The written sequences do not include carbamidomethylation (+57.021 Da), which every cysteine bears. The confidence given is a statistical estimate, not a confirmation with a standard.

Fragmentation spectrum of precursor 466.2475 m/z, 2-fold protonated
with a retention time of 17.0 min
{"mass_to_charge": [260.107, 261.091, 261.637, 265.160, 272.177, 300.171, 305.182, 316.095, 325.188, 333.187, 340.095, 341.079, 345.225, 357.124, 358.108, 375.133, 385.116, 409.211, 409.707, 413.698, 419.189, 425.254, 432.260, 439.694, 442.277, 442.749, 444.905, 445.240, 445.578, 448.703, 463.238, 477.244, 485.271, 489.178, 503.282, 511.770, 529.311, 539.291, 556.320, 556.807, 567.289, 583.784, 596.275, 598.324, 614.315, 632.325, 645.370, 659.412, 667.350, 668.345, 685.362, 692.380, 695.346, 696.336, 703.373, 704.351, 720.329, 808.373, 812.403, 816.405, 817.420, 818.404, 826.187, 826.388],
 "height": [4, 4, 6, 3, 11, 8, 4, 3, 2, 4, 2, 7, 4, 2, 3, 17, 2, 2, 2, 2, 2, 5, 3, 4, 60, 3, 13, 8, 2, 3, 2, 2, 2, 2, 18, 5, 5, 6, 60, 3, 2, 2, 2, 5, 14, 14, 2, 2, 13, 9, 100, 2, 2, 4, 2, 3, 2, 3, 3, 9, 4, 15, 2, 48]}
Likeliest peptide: IWEPTTGK (confidence 98%)
Modifications: none; Backbone bonds with an ion: 4 of 7; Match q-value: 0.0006; Precursor neutral mass: 930.480 Da; Residues the ladder does not order: P4-T5, T6-K8
Peak assignments: 503.282 = y(5); 818.404 = y(7); 632.325 = y(6); 614.315 = y(6)-H2O; 272.177 = a(2); 300.171 = b(2); 305.182 = y(3); 485.271 = y(5)-H2O; 409.707 = y(7)++
Apparently also in the isolation window: NMENPLGR/2 at m/z 465.73, with 345.225 = y(3); 375.133 = b(3); 442.277 = y(4); 489.178 = b(4); 556.320 = y(5); 685.362 = y(6); 816.405 = y(7)

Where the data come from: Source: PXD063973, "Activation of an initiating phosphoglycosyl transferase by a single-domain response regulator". Sample organism: Myxococcus xanthus DK 1622. The sample: strain: DK1622 background; material: cells. Enzyme: trypsin. Tandem mass spectra were obtained on Orbitrap Exploris 480 by means of HCD fragmentation.